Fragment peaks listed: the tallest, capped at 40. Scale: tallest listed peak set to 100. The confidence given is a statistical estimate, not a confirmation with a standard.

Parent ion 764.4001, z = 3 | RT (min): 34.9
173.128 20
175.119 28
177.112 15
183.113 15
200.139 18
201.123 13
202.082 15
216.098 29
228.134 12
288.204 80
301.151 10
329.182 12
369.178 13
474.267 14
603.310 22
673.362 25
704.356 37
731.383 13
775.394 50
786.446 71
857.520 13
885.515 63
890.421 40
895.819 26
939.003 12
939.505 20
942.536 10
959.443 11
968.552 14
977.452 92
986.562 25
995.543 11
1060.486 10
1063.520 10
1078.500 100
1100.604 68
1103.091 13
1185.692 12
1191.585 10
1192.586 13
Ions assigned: {"y1": 175.12, "y2": 288.20, "y4": 474.27, "y5": 603.31, "y6": 704.36, "y7": 775.39, "y8": 890.42, "y9": 977.45, "y10": 1078.50, "y11": 1191.59, "b7": 673.36, "b8": 786.45, "b9": 885.52, "b10": 986.56, "b11": 1100.60, "y9-H2O": 959.44, "y10-H2O": 1060.49, "b10-H2O": 968.55, "a9": 857.52, "internal VT-CO": 173.13, "internal VT-H2O": 183.11, "internal NL-CO": 200.14, "internal VT": 201.12, "internal TN": 216.10, "internal NL": 228.13, "internal TNL": 329.18, "y11 isotope": 1192.59}
Interpretation: STSGRAILVTNLTSDATEADLR - high, 99%
Formula: C94H163N29O37 | Theoretical neutral mass: 2290.1765 Da | Matched intensity: 83% | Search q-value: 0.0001 | From protein: DNA-binding protein modulo (mod, P13469) | Organism: Drosophila melanogaster | Neutral mass: 2290.178 Da

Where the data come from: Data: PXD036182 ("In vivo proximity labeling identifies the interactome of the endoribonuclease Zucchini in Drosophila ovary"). Sample species: Drosophila melanogaster. Experimental condition: material: ovary; genotype: transgenic Zucchini-TurboID; treatment: bait: Zucchini-TurboID; extract: streptavidin-enriched biotinylated peptides. Proteolytic enzyme: trypsin. MS2 spectra: HCD, acquired on Orbitrap Eclipse.